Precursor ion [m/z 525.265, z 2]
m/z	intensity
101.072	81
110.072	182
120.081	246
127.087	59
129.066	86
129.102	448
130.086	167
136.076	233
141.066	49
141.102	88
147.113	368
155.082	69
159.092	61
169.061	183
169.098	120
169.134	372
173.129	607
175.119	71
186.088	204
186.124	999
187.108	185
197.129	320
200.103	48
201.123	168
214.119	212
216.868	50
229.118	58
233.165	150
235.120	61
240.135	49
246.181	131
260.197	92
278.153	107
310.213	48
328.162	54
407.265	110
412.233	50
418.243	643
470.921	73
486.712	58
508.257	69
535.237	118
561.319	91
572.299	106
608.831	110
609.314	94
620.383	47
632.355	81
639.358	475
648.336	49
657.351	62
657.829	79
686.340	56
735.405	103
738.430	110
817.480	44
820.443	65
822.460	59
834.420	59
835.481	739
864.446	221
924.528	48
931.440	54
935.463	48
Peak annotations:
Imm-Q 101.072
Imm-F 120.081
y(1)-H2O 129.102
y(1)-NH3 130.086
y(1) 147.113
b(2)-NH3 169.061
b(2) 186.088
y(2) 260.197
y(3) 407.265
y(5) 620.383
y(6) 735.405
y(7) 864.446
Ranked matches: {"GQEDNVFIK": 0.99}
Mods: none | Calculated monoisotopic mass: 1048.5189 Da | Explained intensity: 22% | Bond coverage: 6 of 8 | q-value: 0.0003 | Source protein: Sucrase-isomaltase, intestinal (Mgam2-ps, A0A571BDS5) | Residues: 1296-1304 | Species: Mus musculus | Measured neutral mass: 1048.515 Da

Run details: Sample organism: Mus musculus. Sample details: genotype: wild type; health: healthy. The proteins had been digested by trypsin. Mass spectrometer: Q Exactive HF-X. Fragmentation method: HCD.